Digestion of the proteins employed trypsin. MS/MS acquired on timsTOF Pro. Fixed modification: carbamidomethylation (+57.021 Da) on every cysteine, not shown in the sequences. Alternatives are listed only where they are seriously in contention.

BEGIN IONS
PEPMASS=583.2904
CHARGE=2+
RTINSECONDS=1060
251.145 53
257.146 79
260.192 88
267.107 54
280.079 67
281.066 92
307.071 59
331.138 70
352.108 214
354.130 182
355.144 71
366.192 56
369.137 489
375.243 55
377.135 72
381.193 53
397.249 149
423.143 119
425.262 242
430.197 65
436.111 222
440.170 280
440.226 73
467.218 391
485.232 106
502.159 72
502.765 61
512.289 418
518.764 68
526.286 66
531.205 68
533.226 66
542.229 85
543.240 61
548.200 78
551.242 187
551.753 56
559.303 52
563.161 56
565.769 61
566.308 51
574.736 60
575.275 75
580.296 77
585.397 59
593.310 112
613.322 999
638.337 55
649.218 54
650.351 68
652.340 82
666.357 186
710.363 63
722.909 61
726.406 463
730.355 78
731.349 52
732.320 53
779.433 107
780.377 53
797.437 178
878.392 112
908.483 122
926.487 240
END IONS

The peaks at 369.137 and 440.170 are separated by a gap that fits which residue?
The separation is 71.033, consistent with alanine (A) at residue mass 71.037.

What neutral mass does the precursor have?
The m/z less the proton mass (1.00728), all multiplied by 2, is 1164.566 Da.

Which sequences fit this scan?
(pyro)-QQEALSEHLK (confidence 0.99)

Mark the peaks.
251.145 HL internal, 260.192 y2, 267.107 EH internal, 352.108 b3-NH3, 369.137 b3, 397.249 y3, 423.143 b4-NH3, 440.170 b4, 467.218 LSEH internal, 518.764 y9-H2O^2, 526.286 y4, 613.322 y5, 726.406 y6, 779.433 y7-H2O, 797.437 y7, 908.483 y8-H2O, 926.487 y8

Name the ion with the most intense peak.
At m/z 613.322: y5, corresponding to the last 5 residues (SEHLK), charge 1+.